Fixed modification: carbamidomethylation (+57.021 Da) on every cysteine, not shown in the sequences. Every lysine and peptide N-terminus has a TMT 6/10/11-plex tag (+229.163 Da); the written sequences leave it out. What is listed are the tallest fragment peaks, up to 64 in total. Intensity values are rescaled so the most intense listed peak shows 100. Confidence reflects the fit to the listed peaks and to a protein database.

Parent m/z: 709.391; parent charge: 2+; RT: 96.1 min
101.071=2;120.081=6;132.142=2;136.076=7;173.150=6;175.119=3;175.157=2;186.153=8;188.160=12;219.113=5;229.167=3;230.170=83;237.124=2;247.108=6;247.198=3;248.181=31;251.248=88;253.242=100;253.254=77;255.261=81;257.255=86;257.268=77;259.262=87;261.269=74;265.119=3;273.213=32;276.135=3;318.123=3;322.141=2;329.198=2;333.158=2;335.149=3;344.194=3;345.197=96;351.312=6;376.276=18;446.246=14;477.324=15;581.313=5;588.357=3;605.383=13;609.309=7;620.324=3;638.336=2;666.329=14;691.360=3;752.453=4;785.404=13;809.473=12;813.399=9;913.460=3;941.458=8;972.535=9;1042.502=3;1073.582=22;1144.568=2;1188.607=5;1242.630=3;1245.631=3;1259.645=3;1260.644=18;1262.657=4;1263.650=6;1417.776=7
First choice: N[Deamidated]TYGFQTK
P(correct): 99%
Molecular formula: C59[13C]8H102N12[15N]2O19 | Monoisotopic mass: 1416.7655 Da | Explained intensity: 31% | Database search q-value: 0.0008 | Order not fixed by the main ion series: none
Interpreted peaks: 101.071 -> immonium Q; 120.081 -> immonium F; 136.076 -> immonium Y; 230.170 -> intact tag; 322.141 -> internal TYG; 333.158 -> internal GFQ; 345.197 -> b1; 376.276 -> y1; 446.246 -> b2; 477.324 -> y2; 581.313 -> a3; 588.357 -> y3-NH3; 605.383 -> y3; 609.309 -> b3; 638.336 -> a4; 666.329 -> b4; 752.453 -> y4; 785.404 -> a5; 809.473 -> y5; 813.399 -> b5; 913.460 -> a6; 941.458 -> b6; 972.535 -> y6; 1042.502 -> b7; 1073.582 -> y7; 1417.776 -> precursor

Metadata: This one is from Mytilus galloprovincialis. Experimental condition: material: oocytes; multiplexed conditions: seawater control, DMSO 1.5 M, ethylene glycol 1.5 M, each cryoprotectant with flash freezing or monitored slow freezing; fraction: 4. The protease used was trypsin. Measurements were performed with LTQ Orbitrap Elite as the instrument.